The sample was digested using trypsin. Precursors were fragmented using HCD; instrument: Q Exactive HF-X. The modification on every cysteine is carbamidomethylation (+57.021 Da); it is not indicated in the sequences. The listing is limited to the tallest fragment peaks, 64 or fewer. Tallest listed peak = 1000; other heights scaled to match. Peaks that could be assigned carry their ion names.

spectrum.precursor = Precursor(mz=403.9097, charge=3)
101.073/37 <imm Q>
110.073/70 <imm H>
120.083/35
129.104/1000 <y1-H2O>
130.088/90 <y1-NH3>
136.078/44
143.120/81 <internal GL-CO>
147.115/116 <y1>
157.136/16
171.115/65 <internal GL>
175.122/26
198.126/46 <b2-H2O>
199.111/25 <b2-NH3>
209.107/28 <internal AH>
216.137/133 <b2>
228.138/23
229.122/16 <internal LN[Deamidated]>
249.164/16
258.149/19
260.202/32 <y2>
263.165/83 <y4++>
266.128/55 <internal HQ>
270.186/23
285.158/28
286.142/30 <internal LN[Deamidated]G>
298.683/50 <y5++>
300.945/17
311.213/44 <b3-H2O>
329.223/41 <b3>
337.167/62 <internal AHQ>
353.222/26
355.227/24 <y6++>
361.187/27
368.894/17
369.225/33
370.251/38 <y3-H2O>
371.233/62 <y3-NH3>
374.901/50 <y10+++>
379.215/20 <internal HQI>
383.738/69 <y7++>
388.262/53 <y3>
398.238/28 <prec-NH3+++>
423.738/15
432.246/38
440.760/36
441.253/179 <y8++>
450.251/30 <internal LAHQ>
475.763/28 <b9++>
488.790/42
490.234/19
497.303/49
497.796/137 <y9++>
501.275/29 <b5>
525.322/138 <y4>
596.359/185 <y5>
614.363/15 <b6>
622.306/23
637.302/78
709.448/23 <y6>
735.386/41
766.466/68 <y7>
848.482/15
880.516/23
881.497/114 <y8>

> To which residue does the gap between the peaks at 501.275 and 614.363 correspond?
A gap of 113.088 fits leucine or isoleucine (L/I), residue mass 113.084.

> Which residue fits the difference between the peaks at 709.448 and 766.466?
The step is 57.018; glycine (G) has residue mass 57.021 and matches it.

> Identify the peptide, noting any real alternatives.
SKLN[Deamidated]GLAHQIK, probability 99%